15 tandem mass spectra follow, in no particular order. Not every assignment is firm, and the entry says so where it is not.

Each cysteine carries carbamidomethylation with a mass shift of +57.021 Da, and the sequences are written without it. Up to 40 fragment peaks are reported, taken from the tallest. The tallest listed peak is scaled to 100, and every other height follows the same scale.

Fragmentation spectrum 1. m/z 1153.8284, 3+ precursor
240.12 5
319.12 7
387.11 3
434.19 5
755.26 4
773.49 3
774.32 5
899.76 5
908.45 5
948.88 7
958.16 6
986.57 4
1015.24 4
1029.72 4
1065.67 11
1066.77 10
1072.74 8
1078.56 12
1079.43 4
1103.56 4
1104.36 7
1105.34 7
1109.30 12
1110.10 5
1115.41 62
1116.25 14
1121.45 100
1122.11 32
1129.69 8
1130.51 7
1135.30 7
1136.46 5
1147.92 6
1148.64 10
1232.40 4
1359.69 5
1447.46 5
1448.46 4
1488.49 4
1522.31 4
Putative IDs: no peptide assigned
Observed mass: 3458.463 Da

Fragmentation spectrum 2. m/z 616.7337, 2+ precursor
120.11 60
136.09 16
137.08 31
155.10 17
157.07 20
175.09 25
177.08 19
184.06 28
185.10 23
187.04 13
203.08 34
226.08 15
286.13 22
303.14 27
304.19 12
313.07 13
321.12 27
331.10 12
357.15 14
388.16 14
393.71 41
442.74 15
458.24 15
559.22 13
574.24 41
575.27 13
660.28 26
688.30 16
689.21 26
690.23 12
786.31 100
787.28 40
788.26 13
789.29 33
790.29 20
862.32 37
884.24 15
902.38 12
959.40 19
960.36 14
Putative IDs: unknown
Observed mass: 1231.453 Da

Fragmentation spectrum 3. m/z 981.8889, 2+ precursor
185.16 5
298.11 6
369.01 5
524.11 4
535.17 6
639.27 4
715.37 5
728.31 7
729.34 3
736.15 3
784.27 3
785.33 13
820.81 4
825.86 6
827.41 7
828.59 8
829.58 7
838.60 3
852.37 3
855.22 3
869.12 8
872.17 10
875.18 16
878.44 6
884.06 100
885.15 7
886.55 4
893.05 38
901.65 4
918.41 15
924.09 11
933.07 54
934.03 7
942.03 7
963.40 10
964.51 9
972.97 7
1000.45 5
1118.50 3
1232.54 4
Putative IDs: unassigned
Observed mass: 1961.763 Da

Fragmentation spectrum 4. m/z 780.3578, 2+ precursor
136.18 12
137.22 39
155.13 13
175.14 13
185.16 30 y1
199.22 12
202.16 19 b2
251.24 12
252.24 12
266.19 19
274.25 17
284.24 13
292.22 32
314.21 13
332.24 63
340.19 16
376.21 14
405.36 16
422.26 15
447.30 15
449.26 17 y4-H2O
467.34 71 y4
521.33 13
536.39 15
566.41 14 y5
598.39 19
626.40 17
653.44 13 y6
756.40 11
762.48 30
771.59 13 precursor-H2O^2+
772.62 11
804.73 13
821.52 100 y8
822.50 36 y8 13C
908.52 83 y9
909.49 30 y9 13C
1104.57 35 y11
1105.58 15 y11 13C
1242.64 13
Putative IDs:
1. NSSS(ph)PVSPASVPGQR(+10), probability 70%
2. NSS(ph)SPVSPASVPGQR(+10), probability 25%
Observed mass: 1558.701 Da

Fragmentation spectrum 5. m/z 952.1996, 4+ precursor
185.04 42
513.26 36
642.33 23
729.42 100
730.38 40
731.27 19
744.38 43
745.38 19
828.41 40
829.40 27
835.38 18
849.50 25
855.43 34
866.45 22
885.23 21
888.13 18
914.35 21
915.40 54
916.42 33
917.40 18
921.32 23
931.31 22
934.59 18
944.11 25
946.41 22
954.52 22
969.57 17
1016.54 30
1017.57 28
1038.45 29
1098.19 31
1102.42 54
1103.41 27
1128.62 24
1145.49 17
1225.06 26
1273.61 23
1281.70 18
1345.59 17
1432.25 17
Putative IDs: unknown
Observed mass: 3804.769 Da

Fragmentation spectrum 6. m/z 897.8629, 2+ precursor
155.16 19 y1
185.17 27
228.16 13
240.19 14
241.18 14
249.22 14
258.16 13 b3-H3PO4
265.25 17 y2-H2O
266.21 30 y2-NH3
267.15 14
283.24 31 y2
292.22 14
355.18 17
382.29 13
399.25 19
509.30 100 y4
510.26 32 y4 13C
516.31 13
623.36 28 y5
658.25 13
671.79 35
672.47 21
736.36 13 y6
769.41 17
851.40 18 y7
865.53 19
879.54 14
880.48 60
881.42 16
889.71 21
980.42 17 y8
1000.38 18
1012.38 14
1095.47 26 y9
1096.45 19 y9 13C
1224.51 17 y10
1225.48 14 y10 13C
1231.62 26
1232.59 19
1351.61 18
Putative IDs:
1. TS(ph)STNEDEDLNPEQK(+8), probability 45%
2. TSS(ph)TNEDEDLNPEQK(+8), probability 40%
3. T(ph)SSTNEDEDLNPEQK(+8), probability 5%
4. TSST(ph)NEDEDLNPEQK(+8), probability 5%
Observed mass: 1793.711 Da

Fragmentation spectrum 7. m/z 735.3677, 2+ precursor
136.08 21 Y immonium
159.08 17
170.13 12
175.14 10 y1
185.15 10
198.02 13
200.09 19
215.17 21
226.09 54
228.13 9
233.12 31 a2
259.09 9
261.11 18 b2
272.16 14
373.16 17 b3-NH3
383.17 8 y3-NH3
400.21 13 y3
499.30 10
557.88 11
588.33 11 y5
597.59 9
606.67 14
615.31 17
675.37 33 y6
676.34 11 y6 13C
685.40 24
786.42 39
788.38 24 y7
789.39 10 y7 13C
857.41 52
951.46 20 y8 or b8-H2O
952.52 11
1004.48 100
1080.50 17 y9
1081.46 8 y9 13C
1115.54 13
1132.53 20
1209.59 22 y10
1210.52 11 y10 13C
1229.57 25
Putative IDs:
1. FLEEYLSSTPQR, probability 90%
Observed mass: 1468.721 Da

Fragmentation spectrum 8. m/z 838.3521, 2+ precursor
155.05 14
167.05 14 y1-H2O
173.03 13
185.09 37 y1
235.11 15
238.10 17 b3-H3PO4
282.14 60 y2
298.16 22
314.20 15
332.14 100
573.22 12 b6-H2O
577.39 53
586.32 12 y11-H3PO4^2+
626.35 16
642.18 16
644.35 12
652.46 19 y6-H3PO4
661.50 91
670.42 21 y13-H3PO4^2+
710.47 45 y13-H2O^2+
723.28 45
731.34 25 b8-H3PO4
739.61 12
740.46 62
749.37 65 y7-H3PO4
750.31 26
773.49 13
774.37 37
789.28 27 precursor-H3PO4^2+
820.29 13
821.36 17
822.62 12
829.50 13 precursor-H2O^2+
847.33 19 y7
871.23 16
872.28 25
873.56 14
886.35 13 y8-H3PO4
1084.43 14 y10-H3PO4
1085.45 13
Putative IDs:
1. S(ph)APASPTHPGLMS(ph)PR(+10), probability 70%
2. SAPAS(ph)PTHPGLMS(ph)PR(+10), probability 25%
Observed mass: 1674.690 Da

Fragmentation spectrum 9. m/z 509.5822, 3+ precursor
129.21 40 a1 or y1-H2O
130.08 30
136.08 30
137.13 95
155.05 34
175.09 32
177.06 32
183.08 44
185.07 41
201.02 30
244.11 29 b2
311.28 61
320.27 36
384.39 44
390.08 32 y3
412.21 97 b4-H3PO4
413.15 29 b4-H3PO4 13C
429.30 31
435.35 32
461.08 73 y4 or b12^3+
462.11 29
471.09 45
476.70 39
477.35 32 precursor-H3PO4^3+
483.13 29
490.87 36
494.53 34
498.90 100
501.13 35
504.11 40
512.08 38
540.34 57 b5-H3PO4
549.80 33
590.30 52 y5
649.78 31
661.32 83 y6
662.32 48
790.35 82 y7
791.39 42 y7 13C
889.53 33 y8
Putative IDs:
1. RSS(ph)VKVEAEASRQ, probability 85%
2. RS(ph)SVKVEAEASRQ, probability 10%
Observed mass: 1525.725 Da

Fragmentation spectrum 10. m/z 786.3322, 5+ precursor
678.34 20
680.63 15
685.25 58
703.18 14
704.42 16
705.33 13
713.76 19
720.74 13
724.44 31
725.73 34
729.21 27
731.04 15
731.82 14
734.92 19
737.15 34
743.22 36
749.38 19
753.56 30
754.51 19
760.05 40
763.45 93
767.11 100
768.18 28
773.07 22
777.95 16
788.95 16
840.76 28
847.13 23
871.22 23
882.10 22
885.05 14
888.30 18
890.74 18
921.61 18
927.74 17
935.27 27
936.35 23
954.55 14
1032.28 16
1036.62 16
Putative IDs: no confident match
Observed mass: 3926.625 Da

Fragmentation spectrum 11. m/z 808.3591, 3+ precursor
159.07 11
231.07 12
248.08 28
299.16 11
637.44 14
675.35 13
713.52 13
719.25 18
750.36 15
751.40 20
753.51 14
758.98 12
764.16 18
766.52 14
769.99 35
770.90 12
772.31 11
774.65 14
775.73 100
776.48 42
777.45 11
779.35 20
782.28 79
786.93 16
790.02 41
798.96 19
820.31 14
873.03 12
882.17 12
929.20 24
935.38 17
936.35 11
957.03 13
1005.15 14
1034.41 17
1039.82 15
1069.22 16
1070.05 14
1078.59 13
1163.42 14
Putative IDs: none found
Observed mass: 2422.055 Da

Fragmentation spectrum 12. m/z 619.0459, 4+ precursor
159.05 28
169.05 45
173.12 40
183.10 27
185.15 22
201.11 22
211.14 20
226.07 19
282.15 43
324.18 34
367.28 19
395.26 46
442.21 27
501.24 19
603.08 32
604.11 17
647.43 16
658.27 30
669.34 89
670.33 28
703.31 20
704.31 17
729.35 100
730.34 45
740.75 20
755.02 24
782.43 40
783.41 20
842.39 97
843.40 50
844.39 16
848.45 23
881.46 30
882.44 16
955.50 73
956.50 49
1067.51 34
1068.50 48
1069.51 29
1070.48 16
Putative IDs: no peptide assigned
Observed mass: 2472.154 Da

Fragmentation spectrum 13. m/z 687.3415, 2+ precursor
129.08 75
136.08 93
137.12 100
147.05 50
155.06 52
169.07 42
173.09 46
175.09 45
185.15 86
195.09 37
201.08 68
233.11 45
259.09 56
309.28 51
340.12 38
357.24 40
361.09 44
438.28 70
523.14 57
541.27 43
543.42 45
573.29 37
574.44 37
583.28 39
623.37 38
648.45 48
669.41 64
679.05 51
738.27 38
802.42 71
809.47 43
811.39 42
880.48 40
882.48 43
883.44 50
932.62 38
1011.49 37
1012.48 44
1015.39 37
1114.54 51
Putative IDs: unassigned
Observed mass: 1372.668 Da

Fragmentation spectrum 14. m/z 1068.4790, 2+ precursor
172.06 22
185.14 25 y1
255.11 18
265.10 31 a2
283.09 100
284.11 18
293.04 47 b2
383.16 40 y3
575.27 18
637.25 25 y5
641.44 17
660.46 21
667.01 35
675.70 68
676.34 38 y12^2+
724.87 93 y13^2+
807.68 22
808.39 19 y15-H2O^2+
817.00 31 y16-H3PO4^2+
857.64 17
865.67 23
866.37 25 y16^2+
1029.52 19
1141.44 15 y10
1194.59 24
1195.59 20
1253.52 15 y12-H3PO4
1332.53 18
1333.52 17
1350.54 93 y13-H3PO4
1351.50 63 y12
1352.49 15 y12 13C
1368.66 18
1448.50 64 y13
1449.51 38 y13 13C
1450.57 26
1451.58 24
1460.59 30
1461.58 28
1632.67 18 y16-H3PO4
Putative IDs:
1. EYIPGQPPLSQSSDSS(ph)PTR(+10), probability 80%
2. EYIPGQPPLSQSSDS(ph)SPTR(+10), probability 15%
Observed mass: 2134.943 Da

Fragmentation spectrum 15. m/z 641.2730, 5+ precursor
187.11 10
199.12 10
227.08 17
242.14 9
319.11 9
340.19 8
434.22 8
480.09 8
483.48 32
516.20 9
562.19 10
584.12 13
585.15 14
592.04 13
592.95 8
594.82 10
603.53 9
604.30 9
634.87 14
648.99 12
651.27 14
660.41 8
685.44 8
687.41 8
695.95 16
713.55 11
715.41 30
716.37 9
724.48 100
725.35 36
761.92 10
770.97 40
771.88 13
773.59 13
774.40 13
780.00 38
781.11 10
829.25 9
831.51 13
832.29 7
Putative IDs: none found
Observed mass: 3201.329 Da

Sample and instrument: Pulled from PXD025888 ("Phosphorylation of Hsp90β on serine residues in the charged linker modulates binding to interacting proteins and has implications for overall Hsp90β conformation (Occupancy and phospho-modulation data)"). Biological source: Homo sapiens. Acquisition instrument: Orbitrap Fusion. Fragment m/z values are accurate only to about 0.5.